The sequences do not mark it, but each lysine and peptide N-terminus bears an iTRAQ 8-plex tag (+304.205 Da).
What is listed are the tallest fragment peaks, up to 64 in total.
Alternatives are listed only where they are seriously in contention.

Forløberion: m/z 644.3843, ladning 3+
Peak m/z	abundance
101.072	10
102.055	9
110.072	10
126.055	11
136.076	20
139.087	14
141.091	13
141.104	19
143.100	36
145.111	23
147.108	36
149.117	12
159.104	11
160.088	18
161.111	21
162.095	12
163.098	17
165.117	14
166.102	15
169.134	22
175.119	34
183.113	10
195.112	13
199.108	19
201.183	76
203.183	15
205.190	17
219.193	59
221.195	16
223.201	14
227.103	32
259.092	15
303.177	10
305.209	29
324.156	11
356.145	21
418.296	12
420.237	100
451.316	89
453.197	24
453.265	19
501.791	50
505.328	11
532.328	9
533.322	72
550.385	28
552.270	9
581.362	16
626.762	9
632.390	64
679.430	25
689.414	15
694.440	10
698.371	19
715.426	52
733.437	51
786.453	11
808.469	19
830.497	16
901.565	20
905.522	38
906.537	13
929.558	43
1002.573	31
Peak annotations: y(1) (451.316) | y(2) (550.385) | y(3) (679.430) | y(4) (808.469) | y(5) (905.522) | y(5)++ (453.265) | y(6) (1002.573) | y(6)++ (501.791) | b(1) (420.237) | b(2) (533.322) | b(3) (632.390) | b(4) (733.437) | b(5) (830.497) | b(6) (929.558) | b(4)-H2O (715.426) | a(2) (505.328) | a(6) (901.565) | internal-PP (195.112) | internal-TP (199.108) | internal-PE (227.103) | internal-EE (259.092) | internal-PPE (324.156) | internal-PEE (356.145) | internal-PPEE (453.197) | Imm-E (102.055) | whole tag (305.209)
Sequence: DIVTPVPPEEVK
Match confidence: 0.99
Alternatives: nothing close
Modified residues: only the fixed ones
Theoretical neutral mass: 1930.1237 Da
Intensity explained: 56%
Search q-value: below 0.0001
Neutral mass: 1930.131 Da
Residues whose order the peaks leave open: none

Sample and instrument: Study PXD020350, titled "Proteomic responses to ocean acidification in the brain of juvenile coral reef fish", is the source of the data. The sample originates from Acanthochromis polyacanthus. Experimental condition: material: whole brain; time: juvenile, 5 weeks old; extract: protein, tryptic peptides, SCX fractionated; mixed channels: control and elevated CO2 (short-term, long-term, inter-generational) for sensitive and tolerant parental phenotypes. Protease for the digest: trypsin. The instrument used was Q Exactive HF.